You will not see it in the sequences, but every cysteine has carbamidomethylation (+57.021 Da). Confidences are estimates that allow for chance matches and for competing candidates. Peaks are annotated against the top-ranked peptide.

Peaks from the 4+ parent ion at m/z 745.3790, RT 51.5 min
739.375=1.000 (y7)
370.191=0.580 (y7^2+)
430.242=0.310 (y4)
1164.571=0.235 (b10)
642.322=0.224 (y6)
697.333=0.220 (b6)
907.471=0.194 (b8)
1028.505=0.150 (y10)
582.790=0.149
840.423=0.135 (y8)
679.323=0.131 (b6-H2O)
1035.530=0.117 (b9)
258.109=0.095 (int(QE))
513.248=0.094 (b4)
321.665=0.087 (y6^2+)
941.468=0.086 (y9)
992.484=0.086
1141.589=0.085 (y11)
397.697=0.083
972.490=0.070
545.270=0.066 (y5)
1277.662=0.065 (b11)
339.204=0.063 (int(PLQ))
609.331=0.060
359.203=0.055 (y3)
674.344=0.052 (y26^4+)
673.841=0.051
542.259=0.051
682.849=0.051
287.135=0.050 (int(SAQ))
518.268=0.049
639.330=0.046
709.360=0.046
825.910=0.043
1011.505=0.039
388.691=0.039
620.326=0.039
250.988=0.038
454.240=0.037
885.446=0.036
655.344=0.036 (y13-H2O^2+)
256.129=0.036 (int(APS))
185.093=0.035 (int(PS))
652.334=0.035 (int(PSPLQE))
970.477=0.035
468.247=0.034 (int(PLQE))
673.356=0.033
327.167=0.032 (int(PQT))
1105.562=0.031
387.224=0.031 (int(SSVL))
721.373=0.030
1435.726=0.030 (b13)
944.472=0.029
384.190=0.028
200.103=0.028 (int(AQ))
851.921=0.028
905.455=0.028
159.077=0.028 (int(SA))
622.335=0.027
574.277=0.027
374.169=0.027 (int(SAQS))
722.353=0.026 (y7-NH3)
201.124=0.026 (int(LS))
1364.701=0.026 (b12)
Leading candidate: WPQTPSPLQELSAQSSVLSTTPPDAPSR as its M+1 isotope (likely); or WPQTPSPLQELSAQ[+0.9840]SSVLSTTPPDAPSR (unlikely)
From protein: Amphoterin-induced protein 3 (AMIGO3, Q86WK7) | Position in protein: 419-446 | Organism: Homo sapiens

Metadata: Sample source (organism): Homo sapiens. enzyme=trypsin. Acquired with HCD fragmentation.